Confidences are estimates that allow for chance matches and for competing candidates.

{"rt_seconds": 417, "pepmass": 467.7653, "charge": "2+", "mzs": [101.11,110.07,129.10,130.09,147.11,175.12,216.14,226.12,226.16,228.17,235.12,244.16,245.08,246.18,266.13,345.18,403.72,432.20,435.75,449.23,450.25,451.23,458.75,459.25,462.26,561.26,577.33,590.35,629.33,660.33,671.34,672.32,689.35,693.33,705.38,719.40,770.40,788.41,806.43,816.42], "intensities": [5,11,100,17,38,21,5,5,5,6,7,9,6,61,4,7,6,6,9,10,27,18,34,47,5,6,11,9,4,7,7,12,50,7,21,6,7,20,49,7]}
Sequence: KTDKTDVK (confident)
Modifications: none
Formula: C39H71N11O15
Theoretical neutral mass: 933.5131 Da
Explained intensity: 72%
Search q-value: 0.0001
From protein: Small ribosomal subunit protein eS4 (rps4e, P62428)
Location: 114-121
Order not fixed by the main ion series: T5-D6
Labelled peaks: 147.11 y1 | 246.18 y2 | 462.26 y4 | 590.35 y5 | 705.38 y6 | 806.43 y7 | 403.72 y7++ | 345.18 b3 | 689.35 b6 | 788.41 b7 | 129.10 y1-H2O | 130.09 y1-NH3 | 228.17 y2-H2O | 671.34 b6-H2O | 672.32 b6-NH3 | 770.40 b7-H2O | 101.11 a1 | 458.75 parent-H2O++ | 459.25 parent-NH3++

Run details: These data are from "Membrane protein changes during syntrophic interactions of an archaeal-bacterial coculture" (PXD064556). The study's record names Nitratidesulfovibrio vulgaris str. Hildenborough and Methanococcus maripaludis S2. Sample conditions: treatment: monoculture; material: whole cells; medium: CCMA medium, anaerobic, 37 °C; time: stationary phase. Cleaved with trypsin. Note that the data were acquired on Orbitrap Exploris 480 with HCD fragmentation.